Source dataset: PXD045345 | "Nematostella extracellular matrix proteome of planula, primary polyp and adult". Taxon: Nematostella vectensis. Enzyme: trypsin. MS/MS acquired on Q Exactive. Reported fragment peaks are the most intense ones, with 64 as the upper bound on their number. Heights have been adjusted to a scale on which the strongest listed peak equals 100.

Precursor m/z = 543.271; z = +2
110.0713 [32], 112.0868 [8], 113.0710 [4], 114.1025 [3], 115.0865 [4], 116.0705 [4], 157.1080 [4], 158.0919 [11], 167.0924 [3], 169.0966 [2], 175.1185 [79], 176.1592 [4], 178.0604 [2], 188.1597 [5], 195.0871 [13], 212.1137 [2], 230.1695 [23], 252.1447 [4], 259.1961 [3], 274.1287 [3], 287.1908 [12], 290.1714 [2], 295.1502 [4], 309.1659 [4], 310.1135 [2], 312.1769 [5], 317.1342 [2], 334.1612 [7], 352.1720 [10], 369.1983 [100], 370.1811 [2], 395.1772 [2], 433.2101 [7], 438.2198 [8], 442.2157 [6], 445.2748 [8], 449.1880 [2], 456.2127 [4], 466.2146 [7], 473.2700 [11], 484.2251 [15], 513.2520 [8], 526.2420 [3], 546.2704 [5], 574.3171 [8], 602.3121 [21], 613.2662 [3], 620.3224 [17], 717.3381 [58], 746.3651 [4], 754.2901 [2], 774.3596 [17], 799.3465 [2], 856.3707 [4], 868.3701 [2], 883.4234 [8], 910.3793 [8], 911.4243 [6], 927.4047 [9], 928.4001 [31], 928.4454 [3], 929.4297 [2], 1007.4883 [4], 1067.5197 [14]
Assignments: 175.1185 is y1+ +R, 312.1769 is y2+ +H, 369.1983 is y3+ +G, 484.2251 is y4+ +D, 613.2662 is y5+ +E, 799.3465 is y6+ +W, 287.1908 is b1+ +(tmt)-G, 473.2700 is b2+ +W, 602.3121 is b3+ +E, 717.3381 is b4+ +D, 774.3596 is b5+ +G, 911.4243 is b6+ +H, 456.2127 is b6++, 157.1080 is y1-H2O+, 158.0919 is y1-NH3+, 295.1502 is y2-NH3+, 352.1720 is y3-NH3+, 466.2146 is y4-H2O+, 259.1961 is a1+, 445.2748 is a2+, 574.3171 is a3+, 746.3651 is a5+, 883.4234 is a6+, 167.0924 is int. GH-CO, 195.0871 is int. GH, 310.1135 is int. DGH, 110.0713 is Imm-H, 112.0868 is Imm-R-NH3, 230.1695 is intact tag
Best candidate: (tmt)-GWEDGHR - very high
Matched intensity: 72%
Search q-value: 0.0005
Protein: Chitin-binding type-2 domain-containing protein (NEMVEDRAFT_v1g214763, A7SN04)
Protein positions: 164-170
Observed mass: 1084.527 Da